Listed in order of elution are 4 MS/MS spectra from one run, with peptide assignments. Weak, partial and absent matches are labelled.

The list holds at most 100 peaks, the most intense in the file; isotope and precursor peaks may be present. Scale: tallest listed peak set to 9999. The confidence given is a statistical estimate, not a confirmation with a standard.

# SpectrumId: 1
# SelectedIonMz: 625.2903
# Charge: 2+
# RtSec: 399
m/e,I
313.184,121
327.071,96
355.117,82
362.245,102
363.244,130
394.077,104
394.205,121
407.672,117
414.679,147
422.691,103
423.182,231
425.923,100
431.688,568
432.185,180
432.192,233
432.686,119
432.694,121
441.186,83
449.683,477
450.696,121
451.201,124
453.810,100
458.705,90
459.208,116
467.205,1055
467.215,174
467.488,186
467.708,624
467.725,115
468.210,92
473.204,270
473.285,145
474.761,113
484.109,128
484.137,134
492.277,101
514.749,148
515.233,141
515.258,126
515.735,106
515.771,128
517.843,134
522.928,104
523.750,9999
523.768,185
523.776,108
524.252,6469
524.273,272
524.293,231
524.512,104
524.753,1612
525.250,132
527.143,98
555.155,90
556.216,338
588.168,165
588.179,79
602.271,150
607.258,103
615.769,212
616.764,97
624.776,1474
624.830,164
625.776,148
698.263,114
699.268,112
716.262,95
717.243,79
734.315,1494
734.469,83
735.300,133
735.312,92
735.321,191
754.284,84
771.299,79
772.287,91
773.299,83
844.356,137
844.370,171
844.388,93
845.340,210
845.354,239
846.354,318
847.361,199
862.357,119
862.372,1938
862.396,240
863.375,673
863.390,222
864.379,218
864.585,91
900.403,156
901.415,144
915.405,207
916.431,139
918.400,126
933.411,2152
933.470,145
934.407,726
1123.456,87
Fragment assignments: no ion series assigned
Putative peptide: unassigned
Observed mass: 1248.566 Da

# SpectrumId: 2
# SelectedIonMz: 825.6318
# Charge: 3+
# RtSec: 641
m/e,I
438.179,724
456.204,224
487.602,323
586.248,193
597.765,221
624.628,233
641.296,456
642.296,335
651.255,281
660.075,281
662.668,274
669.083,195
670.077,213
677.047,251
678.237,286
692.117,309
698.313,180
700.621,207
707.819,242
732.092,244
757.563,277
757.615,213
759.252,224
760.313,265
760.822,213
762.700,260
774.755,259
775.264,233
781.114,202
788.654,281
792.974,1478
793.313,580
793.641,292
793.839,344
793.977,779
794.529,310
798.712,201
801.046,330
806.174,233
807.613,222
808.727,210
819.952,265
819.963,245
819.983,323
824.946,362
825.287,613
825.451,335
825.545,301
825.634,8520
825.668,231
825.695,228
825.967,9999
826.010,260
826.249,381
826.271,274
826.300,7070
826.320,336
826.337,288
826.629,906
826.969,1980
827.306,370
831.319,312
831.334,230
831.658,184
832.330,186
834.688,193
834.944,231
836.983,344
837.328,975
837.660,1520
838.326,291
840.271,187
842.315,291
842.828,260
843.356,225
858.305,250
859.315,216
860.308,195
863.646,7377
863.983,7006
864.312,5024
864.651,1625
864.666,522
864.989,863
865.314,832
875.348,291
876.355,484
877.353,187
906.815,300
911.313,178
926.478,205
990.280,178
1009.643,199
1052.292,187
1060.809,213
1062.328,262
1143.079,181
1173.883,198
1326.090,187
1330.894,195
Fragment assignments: no ion series assigned
Putative peptide: not identified
Observed mass: 2473.874 Da

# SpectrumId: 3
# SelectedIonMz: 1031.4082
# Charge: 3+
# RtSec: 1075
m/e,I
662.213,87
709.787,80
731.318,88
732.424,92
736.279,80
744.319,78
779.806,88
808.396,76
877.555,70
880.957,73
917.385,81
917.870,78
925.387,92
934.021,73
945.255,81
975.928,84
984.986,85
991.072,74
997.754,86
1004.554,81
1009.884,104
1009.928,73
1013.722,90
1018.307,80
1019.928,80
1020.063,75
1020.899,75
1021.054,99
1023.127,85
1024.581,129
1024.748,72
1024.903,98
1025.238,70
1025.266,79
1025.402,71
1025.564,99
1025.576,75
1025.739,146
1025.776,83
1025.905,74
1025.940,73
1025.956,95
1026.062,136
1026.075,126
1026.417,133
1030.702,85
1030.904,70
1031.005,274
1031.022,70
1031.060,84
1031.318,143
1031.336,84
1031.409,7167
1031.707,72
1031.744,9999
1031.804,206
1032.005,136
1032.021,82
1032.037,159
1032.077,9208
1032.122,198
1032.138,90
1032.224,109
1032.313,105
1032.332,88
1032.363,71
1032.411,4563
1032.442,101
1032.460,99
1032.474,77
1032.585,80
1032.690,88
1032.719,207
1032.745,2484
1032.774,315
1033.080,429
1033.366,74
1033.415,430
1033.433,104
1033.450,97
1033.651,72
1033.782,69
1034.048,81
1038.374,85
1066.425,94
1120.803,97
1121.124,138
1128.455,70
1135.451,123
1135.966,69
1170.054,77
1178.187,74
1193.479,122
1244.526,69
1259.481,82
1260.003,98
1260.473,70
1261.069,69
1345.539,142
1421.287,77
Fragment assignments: 1031.744 is precursor^3 13C, 1031.409 is precursor^3, 1025.739 is precursor-17^3, 1345.539 is y29^2, 1259.481 is b14
Putative peptide: SGGNSYGSGGASYNPGSHGGY[Phospho]GGGSGGGSSYQGK - 35% or SGGNSYGSGGASYNPGSHGGYGGGSGGGSSY[Phospho]QGK - 20%
Too few site-determining ions to place the modification firmly.
Observed mass: 3091.203 Da

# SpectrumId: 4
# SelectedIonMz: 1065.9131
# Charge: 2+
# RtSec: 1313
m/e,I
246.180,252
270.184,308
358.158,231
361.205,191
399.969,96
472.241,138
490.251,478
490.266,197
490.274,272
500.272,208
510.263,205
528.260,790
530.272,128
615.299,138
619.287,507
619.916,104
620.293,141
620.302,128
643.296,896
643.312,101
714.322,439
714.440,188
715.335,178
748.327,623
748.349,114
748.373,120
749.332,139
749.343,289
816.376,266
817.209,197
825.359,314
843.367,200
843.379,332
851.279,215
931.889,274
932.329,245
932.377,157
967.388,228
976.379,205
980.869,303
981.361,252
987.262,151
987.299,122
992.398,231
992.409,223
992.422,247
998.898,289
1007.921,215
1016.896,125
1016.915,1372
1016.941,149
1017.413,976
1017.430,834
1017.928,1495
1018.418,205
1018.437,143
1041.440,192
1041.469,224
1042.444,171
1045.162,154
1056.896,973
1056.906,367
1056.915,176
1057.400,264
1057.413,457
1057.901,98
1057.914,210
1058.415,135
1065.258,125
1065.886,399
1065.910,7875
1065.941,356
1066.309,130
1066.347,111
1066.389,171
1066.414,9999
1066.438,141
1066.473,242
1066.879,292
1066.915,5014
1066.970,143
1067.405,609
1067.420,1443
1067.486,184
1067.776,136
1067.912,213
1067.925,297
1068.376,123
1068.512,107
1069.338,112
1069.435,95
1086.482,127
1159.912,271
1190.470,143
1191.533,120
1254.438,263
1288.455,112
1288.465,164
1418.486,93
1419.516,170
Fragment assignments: no ion series assigned
Putative peptide: no peptide assigned
Observed mass: 2129.812 Da

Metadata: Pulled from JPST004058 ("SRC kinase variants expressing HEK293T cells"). This sample is of Homo sapiens origin. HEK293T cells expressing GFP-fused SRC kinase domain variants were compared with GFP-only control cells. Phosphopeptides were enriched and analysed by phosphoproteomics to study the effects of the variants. The sample: strain: HEK293T; material: cell lysate; extract: TiO2 phosphopeptide enrichment. Protein digestion was performed with trypsin.